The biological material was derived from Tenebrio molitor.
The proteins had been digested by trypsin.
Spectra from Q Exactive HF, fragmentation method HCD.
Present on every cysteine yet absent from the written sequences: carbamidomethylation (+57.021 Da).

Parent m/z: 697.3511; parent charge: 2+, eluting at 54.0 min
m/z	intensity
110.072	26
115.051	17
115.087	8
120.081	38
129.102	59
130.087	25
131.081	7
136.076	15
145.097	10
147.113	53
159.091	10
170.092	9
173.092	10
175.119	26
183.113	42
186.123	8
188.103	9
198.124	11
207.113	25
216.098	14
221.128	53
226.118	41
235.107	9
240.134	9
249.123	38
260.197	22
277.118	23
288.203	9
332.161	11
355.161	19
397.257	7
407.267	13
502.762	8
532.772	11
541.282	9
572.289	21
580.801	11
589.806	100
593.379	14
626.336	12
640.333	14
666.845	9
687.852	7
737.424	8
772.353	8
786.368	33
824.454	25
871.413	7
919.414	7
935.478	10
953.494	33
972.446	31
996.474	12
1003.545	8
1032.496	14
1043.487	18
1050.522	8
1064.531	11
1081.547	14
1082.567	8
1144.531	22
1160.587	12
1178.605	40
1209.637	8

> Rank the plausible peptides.
#1 (carb)-ATPQESSKDFLK (confidence 0.90)

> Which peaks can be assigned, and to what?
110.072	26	?
115.051	17	b1
115.087	8	?
120.081	38	immonium F
129.102	59	y1-18
130.087	25	y1-17
131.081	7	?
136.076	15	?
145.097	10	?
147.113	53	y1
159.091	10	?
170.092	9	?
173.092	10	?
175.119	26	?
183.113	42	?
186.123	8	?
188.103	9	a2
198.124	11	?
207.113	25	?
216.098	14	b2
221.128	53	?
226.118	41	?
235.107	9	?
240.134	9	?
249.123	38	?
260.197	22	y2
277.118	23	?
288.203	9	?
332.161	11	?
355.161	19	int. PQE
397.257	7	?
407.267	13	y3
502.762	8	?
532.772	11	y9-17^2+
541.282	9	y9^2+
572.289	21	?
580.801	11	y10-18^2+
589.806	100	y10^2+
593.379	14	?
626.336	12	?
640.333	14	y11^2+
666.845	9	?
687.852	7	?
737.424	8	y6
772.353	8	?
786.368	33	?
824.454	25	y7
871.413	7	?
919.414	7	?
935.478	10	y8-18
953.494	33	y8
972.446	31	?
996.474	12	?
1003.545	8	?
1032.496	14	?
1043.487	18	?
1050.522	8	?
1064.531	11	y9-17
1081.547	14	y9
1082.567	8	?
1144.531	22	?
1160.587	12	y10-18
1178.605	40	y10
1209.637	8	?